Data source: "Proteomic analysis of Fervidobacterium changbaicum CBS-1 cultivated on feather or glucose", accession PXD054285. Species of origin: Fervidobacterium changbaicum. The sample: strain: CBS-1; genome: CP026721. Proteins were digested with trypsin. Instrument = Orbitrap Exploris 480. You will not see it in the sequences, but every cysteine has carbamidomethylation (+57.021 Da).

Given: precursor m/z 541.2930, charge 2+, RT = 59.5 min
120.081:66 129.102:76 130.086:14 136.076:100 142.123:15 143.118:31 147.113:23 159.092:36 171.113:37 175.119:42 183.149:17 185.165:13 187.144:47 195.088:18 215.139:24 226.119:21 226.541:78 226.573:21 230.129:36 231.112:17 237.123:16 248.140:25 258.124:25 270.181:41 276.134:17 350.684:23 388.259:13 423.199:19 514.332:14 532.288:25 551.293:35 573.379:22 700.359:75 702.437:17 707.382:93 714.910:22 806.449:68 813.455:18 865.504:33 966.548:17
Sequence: QFVGVFQTR
Conf.: 98%
PTMs: none | Chemical formula: C50H76N14O13 | Theoretical neutral mass: 1080.5716 Da | Precursor error: -0.2 ppm | Intensity explained: 29% | Backbone bonds with an ion: 4 of 8 | Source protein: Ribonuclease R (rnr, A0AAE5XC99) | Position in protein: 133-141 | Protein's organism: Fervidobacterium changbaicum | Precursor neutral mass: 1080.571 Da
Explained peaks: 175.119: y1; 551.293: y4; 707.382: y6; 806.449: y7; 276.134: b2; 258.124: b2-H2O; 248.140: a2; 532.288: prec-H2O(2+); 120.081: F immonium